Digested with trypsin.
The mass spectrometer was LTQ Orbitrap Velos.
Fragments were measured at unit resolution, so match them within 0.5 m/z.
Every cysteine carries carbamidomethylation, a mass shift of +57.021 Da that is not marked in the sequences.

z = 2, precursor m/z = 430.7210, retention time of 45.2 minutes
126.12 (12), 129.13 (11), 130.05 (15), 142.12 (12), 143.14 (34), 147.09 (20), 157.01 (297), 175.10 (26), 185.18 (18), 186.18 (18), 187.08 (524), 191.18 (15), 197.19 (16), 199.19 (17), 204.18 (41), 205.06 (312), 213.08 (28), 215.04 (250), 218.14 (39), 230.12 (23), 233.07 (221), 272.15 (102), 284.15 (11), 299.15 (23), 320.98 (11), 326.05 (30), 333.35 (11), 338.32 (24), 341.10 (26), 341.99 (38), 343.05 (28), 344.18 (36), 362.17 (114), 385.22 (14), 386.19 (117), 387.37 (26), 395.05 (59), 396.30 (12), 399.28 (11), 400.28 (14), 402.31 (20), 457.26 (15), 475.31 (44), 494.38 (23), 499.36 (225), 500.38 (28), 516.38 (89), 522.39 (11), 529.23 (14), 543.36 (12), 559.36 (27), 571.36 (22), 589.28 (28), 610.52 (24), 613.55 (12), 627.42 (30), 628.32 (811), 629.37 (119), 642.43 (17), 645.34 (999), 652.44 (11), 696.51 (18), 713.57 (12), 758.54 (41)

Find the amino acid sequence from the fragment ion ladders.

The neutral mass of the precursor (m/z 430.7210, 2+) is 859.427 Da.

The y-ion series, read from the C-terminus, with a start of 19.018 (water plus a proton):
y1 175.10: +156.08 = R
y2 272.15: +97.05 = P
y3 386.19: +114.04 = N
y4 499.36: +113.17 = L/I
y5 628.32: +128.96 = E
Spacing between the final y ion and MH+: 232.11 = possibly M + T

Beginning at a proton (1.007), read the b ions from the N-terminus:
b2 233.07: +232.06 = possibly M + T
b3 362.17: +129.10 = E
b4 475.31: +113.14 = L/I
b5 589.28: +113.97 = N
From the last b ion to the whole peptide (MH+, less water): 253.14 = possibly P + R

So far the sequence reads <232.06>ELNPR, with masses in place of the unread parts. Leu and Ile weigh the same, so both are written L.

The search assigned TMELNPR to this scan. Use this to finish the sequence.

The gap of 232.06 is TM, calculated 232.088.
Its calculated mass is 859.422 Da, and the precursor gives 859.427.

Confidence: 99%
Peak labels:
628.32,y5
205.06,a2
157.01,y1-H2O
215.04,b2-H2O
499.36,y4
233.07,b2
629.37,y5 13C
386.19,y3
362.17,b3
272.15,y2
475.31,b4
344.18,b3-H2O
589.28,b5
500.38,y4 13C
175.10,y1
387.37,y3 13C
571.36,b5-H2O